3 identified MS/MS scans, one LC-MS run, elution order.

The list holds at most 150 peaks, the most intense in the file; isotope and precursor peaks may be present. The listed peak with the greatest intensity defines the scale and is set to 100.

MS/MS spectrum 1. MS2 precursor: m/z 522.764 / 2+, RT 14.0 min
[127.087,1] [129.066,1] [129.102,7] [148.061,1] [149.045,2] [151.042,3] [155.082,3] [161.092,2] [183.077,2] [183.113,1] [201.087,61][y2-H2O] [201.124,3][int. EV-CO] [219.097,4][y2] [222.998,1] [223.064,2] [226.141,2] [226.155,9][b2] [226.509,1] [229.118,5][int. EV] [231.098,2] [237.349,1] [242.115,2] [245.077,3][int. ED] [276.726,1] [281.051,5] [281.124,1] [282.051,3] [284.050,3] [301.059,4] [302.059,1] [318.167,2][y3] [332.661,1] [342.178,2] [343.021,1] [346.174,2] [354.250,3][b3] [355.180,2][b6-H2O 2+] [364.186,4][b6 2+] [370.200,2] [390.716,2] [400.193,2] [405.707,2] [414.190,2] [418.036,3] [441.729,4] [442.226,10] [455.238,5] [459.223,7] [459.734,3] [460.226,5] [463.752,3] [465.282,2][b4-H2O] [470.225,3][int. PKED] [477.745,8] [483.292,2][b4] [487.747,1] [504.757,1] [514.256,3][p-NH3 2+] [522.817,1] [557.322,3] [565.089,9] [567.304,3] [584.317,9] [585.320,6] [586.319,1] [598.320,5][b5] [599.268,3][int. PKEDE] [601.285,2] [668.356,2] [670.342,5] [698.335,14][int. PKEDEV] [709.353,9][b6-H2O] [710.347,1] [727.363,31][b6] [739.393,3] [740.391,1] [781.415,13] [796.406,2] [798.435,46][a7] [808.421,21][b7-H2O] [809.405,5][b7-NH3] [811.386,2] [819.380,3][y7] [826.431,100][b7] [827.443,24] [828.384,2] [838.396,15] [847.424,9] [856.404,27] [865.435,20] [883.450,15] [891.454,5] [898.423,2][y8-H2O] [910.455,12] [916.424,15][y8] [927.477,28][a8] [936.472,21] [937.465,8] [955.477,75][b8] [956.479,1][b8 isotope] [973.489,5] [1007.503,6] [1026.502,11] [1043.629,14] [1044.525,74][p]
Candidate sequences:
1. KPKEDEVEA (prob. 99%)
Molecular formula: C44H73N11O18; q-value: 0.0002

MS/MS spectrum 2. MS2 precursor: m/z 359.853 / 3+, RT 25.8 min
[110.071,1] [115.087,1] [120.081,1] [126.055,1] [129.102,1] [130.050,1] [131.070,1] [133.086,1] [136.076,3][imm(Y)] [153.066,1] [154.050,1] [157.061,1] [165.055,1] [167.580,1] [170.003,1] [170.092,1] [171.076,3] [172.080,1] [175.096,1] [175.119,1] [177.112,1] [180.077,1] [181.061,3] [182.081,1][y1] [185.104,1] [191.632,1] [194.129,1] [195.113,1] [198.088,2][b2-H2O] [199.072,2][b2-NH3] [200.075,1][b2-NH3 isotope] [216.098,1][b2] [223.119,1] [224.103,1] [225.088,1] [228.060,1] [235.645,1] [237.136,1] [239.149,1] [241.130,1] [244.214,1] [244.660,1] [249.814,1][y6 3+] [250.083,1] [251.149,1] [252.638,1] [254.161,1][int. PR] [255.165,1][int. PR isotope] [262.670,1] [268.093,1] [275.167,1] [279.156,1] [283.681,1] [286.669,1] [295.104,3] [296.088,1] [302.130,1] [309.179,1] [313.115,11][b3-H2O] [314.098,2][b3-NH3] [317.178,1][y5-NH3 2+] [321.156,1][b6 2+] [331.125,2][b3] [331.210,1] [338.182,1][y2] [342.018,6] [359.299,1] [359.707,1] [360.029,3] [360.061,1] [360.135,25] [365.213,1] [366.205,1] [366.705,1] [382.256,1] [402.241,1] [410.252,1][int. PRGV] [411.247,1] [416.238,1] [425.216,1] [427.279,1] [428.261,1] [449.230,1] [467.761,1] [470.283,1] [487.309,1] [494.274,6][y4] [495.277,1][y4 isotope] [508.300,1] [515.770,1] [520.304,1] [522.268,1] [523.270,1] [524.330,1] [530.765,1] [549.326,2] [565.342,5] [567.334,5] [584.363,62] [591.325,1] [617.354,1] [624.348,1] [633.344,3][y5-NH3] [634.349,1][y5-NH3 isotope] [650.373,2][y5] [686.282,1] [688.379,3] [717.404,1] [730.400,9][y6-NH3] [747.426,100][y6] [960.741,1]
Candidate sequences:
1. QSDPRGVRY (prob. 99%)
Molecular formula: C45H72N16O15; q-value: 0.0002

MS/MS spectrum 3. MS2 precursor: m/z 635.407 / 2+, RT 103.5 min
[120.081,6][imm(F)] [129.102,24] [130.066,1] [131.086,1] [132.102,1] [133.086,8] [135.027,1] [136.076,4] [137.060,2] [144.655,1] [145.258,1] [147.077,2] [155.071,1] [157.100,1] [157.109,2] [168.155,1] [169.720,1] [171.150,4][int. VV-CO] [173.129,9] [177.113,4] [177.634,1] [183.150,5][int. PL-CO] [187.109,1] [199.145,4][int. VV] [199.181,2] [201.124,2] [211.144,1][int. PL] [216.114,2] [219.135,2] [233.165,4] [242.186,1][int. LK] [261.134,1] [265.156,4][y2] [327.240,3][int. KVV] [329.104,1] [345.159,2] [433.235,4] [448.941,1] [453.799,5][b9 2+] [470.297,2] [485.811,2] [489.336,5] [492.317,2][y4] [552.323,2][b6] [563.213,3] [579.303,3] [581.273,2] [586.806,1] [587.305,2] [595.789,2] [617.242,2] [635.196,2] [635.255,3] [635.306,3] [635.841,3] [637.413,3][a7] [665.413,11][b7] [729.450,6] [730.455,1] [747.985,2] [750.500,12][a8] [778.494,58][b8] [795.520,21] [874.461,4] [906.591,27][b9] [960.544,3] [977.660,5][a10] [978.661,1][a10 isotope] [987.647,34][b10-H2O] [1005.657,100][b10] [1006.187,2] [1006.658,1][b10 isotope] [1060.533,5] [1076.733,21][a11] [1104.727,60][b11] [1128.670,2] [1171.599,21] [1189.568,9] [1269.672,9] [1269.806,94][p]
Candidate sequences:
1. RPLAGGLLKVVF (prob. 99%)
Molecular formula: C61H104N16O13; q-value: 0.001

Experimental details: Biological source: Homo sapiens. Recorded for this sample: material: primary tumor tissue (large intestine); clinical group: mucinous adenocarcinoma; extract: HLA class I peptides (W6/32 immunoprecipitation). The samples were not digested with a protease. Data were collected on Orbitrap Ascend.